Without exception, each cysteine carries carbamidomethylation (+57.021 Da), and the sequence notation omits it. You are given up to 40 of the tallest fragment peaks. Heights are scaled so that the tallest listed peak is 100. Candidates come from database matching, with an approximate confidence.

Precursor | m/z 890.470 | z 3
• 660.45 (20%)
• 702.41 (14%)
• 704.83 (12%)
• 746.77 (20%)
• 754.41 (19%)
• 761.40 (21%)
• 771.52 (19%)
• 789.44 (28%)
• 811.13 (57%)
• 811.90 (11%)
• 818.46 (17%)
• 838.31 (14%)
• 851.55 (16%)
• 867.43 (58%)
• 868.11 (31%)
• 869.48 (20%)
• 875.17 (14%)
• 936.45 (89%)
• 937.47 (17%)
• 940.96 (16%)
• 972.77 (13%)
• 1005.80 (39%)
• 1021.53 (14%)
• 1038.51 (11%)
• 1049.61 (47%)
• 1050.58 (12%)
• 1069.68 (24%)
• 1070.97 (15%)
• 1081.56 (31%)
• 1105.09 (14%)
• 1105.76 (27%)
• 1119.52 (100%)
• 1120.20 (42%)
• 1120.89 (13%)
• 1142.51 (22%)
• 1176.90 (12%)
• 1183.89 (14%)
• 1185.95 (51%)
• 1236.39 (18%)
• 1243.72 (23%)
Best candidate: VVTSPSFSPDK[+8.0142]ILGAILFEQTMDR[+10.0083]
Posterior probability: 0.90
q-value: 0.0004
Protein match: Fructose-bisphosphate aldolase class 1 (fda, A6QK93)
Location: 57-80
Measured neutral mass: 2668.388 Da
Marked peaks: y7 = 936.45, b17++ = 867.43, b16++ = 811.13, b22++ or y21++ = 1185.95, y8 = 1049.61, b21++ = 1120.20, b19++ = 1005.80, y6 = 789.44, b20++ = 1069.68, y20++ = 1142.51, y5 = 660.45, b15++ = 754.41, y6-H2O = 771.52, y22++ = 1236.39, y7 isotope = 937.47, y12++ = 702.41, b22-H2O++ or y21-H2O++ = 1176.90, y8 isotope = 1050.58

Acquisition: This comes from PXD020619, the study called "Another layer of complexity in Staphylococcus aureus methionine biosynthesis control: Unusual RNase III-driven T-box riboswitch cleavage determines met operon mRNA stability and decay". Taxonomy: Staphylococcus aureus subsp. aureus str. Newman. Experimental condition: strain: Newman; material: cells; medium: chemically defined medium without methionine; treatment: methionine addition after methionine deprivation; dose: 10 mM methionine. Proteolysis was carried out with trypsin. Fragment m/z values are accurate only to about 0.5.